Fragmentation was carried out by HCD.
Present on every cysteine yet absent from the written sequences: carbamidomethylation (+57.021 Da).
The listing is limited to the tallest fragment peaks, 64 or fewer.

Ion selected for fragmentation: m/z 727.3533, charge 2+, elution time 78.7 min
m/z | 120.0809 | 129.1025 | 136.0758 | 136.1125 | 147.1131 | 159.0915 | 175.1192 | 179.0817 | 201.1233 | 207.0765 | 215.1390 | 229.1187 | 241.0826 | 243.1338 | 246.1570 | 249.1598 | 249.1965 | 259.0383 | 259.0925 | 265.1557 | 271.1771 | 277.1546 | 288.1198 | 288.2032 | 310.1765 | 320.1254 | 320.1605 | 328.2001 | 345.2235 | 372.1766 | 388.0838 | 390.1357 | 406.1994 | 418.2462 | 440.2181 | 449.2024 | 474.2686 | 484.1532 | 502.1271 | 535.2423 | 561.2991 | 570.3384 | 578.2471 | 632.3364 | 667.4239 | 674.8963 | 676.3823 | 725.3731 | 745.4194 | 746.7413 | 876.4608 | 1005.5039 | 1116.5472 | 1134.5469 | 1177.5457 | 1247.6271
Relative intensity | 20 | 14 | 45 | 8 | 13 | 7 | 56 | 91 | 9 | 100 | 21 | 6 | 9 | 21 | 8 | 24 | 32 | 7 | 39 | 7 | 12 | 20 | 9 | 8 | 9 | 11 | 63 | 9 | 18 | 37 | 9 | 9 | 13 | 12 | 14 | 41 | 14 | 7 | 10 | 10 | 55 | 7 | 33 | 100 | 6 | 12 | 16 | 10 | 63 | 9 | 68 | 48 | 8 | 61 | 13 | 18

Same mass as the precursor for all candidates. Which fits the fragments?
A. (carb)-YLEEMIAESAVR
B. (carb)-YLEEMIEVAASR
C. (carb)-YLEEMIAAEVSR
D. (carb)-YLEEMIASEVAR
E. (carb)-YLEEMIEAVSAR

D - (carb)-YLEEMIASEVAR. b and y ions matched to peaks: 13 for A, 11 for B, 12 for C, 15 for D and 12 for E.

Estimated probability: 0.99
Annotated peaks: imm. Y 136.0758, y1 175.1192, a1 179.0817, int(EV-28) 201.1233, b1 207.0765, int(LE-28) 215.1390, int(EV) 229.1187, int(EE-18) 241.0826, int(LE) 243.1338, y2 246.1570, int(EE) 259.0925, int(ASE) 288.1198, b2 320.1605, y3-17 328.2001, y3 345.2235, int(LEE) 372.1766, int(EEM) 390.1357, b3 449.2024, y4 474.2686, y5 561.2991, b4 578.2471, y6 632.3364, y7 745.4194, y8 876.4608, y9 1005.5039, y10 1134.5469, y11 1247.6271